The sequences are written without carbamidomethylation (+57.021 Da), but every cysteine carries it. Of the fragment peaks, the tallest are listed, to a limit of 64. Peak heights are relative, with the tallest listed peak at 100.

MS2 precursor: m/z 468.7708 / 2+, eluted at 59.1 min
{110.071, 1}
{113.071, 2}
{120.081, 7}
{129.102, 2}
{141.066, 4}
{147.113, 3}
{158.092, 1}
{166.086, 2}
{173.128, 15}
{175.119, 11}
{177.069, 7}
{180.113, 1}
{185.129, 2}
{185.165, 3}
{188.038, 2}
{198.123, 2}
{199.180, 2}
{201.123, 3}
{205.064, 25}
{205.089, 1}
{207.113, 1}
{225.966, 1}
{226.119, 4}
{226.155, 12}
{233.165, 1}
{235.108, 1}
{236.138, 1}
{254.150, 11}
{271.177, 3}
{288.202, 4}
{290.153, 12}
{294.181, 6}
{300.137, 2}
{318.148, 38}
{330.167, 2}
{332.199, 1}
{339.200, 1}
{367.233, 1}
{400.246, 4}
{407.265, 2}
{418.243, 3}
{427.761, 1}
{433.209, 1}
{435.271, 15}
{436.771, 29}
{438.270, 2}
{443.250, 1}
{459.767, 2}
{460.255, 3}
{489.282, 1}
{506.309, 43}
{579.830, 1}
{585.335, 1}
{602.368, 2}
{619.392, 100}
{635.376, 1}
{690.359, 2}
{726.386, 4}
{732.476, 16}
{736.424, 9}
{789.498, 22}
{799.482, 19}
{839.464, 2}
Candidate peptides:
1) M(+15.99)GILAFLR | high, 99%
Modifications: oxidation on M1
Calculated mass: 935.5263 Da
Precursor error: +0.8 ppm
Share of listed intensity explained: 76%
Cleavages seen: 7 of 7
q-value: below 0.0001
Neutral mass: 935.527 Da
Peak identities: 120.081 = imm F, 141.066 = b2-CH4SO, 158.092 = y1-NH3, 175.119 = y1, 177.069 = a2, 185.129 = LA internal, 205.064 = b2, 254.150 = b3-CH4SO, 271.177 = y2-NH3, 288.202 = y2, 290.153 = a3, 300.137 = b3-H2O, 318.148 = b3, 332.199 = LAF internal, 367.233 = b4-CH4SO, 418.243 = y3-NH3, 435.271 = y3, 436.771 = precursor-CH4SO^2, 438.270 = b5-CH4SO, 459.767 = precursor-H2O^2, 460.255 = precursor-NH3^2, 489.282 = y4-NH3, 506.309 = y4, 585.335 = b6-CH4SO, 602.368 = y5-NH3, 619.392 = y5, 732.476 = y6, 789.498 = y7

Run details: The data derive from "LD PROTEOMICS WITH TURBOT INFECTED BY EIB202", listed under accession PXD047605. Sample organism: Scophthalmus maximus. Conditions of this sample: material: liver lipid droplets; time: 48 hours post-injection; treatment: PBS injection (control). Digestion of the proteins employed trypsin. Fragment spectra were generated by HCD and measured on Q Exactive HF.